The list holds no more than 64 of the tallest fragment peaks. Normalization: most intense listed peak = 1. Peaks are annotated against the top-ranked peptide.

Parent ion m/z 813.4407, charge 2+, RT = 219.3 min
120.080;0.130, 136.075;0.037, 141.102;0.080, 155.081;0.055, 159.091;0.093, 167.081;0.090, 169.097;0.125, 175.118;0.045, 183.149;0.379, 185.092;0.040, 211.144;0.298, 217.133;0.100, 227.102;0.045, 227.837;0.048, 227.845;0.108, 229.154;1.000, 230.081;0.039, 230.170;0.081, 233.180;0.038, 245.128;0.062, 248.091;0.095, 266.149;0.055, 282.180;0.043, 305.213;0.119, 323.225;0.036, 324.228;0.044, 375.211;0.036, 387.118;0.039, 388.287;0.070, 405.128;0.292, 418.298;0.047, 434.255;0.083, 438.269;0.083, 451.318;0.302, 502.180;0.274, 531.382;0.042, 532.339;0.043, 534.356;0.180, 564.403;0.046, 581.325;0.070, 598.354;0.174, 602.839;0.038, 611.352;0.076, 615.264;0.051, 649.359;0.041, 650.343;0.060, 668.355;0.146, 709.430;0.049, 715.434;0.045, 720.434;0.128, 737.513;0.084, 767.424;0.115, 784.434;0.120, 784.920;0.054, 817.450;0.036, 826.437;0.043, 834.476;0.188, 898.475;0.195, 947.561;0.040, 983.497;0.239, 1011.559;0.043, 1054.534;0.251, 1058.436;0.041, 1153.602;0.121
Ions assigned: y2 229.154, b1 434.255, b2 581.325, b3 668.355, b4 767.424, b6 983.497, b7 1054.534, b8 1153.602, y2-H2O 211.144, b3-H2O 650.343, immonium F 120.080, tag ion 305.213
Assignment: [TMTpro]-EFSVTDAVPFPI
ID confidence: near certain
Mods: a TMTpro tag on the N-terminus
Molecular formula: C71[13C]7H117N13[15N]2O22
Calculated mass: 1624.8673 Da
Mass error: -0.3 ppm
Matched intensity: 36%
Backbone bonds with an ion: 8 of 11
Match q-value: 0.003
Protein: Heat shock protein 105 kDa (HSPH1, Q92598)
Protein positions: 391-402
Protein's organism: Homo sapiens
Peptide ends: one end was not made by the enzyme
Order taken from the database: T5-D6, P9-F10, P11-I12

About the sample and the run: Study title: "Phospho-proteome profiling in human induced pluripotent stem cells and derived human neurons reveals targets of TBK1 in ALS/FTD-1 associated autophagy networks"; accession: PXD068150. Sample origin: Homo sapiens. Sample details: method: TMTpro 18-plex, Orbitrap HCD MS2. For digestion, trypsin was used. The spectra were recorded with HCD fragmentation.